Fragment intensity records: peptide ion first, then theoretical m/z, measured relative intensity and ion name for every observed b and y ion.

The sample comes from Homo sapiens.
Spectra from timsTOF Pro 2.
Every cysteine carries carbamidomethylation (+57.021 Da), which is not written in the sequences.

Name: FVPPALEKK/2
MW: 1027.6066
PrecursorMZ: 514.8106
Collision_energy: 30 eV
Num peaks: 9
247.1441 81 b2
275.2078 100 y2
404.2504 94 y3
517.3344 86 y4
588.3715 205 y5
685.4243 462 y6
754.4134 65 b7
782.4771 999 y7
881.5455 133 y8

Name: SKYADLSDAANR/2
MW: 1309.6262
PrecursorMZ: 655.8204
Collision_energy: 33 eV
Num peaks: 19
216.1343 431 b2
289.1619 568 y2
360.1990 620 y3
379.1976 494 b3
431.2361 662 y4
450.2347 347 b4
546.2631 305 y5
565.2617 704 b5
633.2951 831 y6
678.3457 568 b6
746.3792 999 y7
765.3777 116 b7
861.4061 599 y8
880.4047 610 b8
932.4432 820 y9
951.4418 315 b9
1022.4789 452 b10
1095.5065 862 y10
1136.5219 242 b11

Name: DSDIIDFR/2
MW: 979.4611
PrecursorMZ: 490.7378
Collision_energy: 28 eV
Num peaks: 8
318.0932 477 b3
322.1874 598 y2
431.1772 379 b4
437.2143 999 y3
550.2984 598 y4
663.3824 560 y5
778.4094 197 y6
865.4414 227 y7

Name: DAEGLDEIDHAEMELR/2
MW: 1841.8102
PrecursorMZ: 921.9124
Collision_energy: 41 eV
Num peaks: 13
486.2195 999 b5
601.2464 404 b6
677.3287 494 y5
748.3658 111 y6
885.4247 596 y7
1000.4517 646 y8
1113.5358 394 y9
1166.4960 222 b11
1242.5784 272 y10
1295.5386 404 b12
1357.6052 535 y11
1470.6893 313 y12
1555.6217 484 b14

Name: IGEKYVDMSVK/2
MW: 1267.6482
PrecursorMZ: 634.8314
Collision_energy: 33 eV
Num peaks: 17
246.1812 265 y2
300.1554 535 b3
333.2133 128 y3
428.2504 283 b4
464.2537 999 y4
579.2807 362 y5
591.3137 292 b5
678.3491 300 y6
690.3821 376 b6
805.4091 106 b7
841.4124 336 y7
936.4495 336 b8
969.5074 327 y8
1023.4816 521 b9
1098.5499 270 y9
1122.5499 243 b10
1155.5714 314 y10

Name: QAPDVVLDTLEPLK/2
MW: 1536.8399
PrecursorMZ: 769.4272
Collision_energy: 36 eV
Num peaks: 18
200.1030 168 b2
297.1557 330 b3
357.2496 187 y3
412.1827 35 b4
486.2922 187 y4
511.2511 295 b5
599.3763 152 y5
610.3195 38 b6
700.4240 279 y6
723.4036 130 b7
815.4509 564 y7
838.4305 184 b8
928.5350 999 y8
1027.6034 308 y9
1126.6718 197 y10
1181.6049 32 b11
1241.6987 159 y11
1338.7515 292 y12

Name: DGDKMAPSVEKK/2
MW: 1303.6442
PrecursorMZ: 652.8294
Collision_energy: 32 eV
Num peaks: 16
288.0826 999 b3
404.2504 702 y3
416.1776 132 b4
503.3188 494 y4
547.2181 549 b5
590.3508 516 y5
618.2552 680 b6
687.4036 516 y6
715.3079 417 b7
758.4407 505 y7
802.3400 220 b8
889.4811 428 y8
901.4084 428 b9
1017.5761 241 y9
1030.4509 252 b10
1158.5459 132 b11

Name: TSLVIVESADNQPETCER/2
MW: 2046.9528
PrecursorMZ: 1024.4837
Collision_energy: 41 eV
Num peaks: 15
401.2395 727 b4
464.1922 999 y3
514.3235 242 b5
565.2399 786 y4
613.3920 485 b6
742.4345 708 b7
791.3352 359 y6
829.4666 252 b8
919.3938 340 y7
1015.5306 534 b10
1033.4368 388 y8
1129.5735 271 b11
1148.4636 126 y9
1219.5007 262 y10
1257.6321 582 b12

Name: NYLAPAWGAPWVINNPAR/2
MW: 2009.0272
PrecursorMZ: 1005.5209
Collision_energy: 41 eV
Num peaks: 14
278.1135 612 b2
391.1976 999 b3
462.2347 338 b4
559.2875 475 b5
684.3787 395 y6
783.4471 330 y7
816.4039 475 b7
873.4254 387 b8
944.4625 193 b9
969.5265 218 y8
1066.5792 161 y9
1137.6163 741 y10
1194.6378 185 y11
1548.8070 419 y14

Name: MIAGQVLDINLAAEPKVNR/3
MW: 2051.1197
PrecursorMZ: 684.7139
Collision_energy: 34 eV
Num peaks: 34
245.1318 255 b2
289.1619 264 y2
307.1927 215 y5++
316.1689 209 b3
373.1904 375 b4
388.2303 166 y3
442.7511 356 y8++
501.2490 215 b5
516.3253 229 y4
556.3146 199 y10++
600.3174 333 b6
612.8566 313 y11++
613.3780 438 y5
670.3701 375 y12++
713.4015 153 b7
726.9121 359 y13++
742.4206 503 y6
776.4463 617 y14++
813.4577 222 y7
832.9556 212 b16++
840.4756 196 y15++
868.9863 382 y16++
882.4899 78 b17++
884.4948 366 y8
904.5049 999 y17++
941.5125 144 b9
961.0469 225 y18++
997.5789 229 y9
1055.5554 82 b10
1111.6218 202 y10
1168.6394 150 b11
1224.7059 78 y11
1339.7328 72 y12
1452.8169 144 y13

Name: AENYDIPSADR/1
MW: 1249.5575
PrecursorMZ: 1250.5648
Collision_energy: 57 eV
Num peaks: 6
290.1459 532 y2
545.2678 261 y5
593.2202 662 b5
658.3519 999 y6
706.3043 293 b6
1050.4851 836 y9

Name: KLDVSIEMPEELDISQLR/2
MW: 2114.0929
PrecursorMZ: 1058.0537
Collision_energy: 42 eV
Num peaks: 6
456.2816 999 b4
503.2936 870 y4
616.3777 709 y5
785.4404 467 b7
916.4808 354 b8
1330.6671 693 y11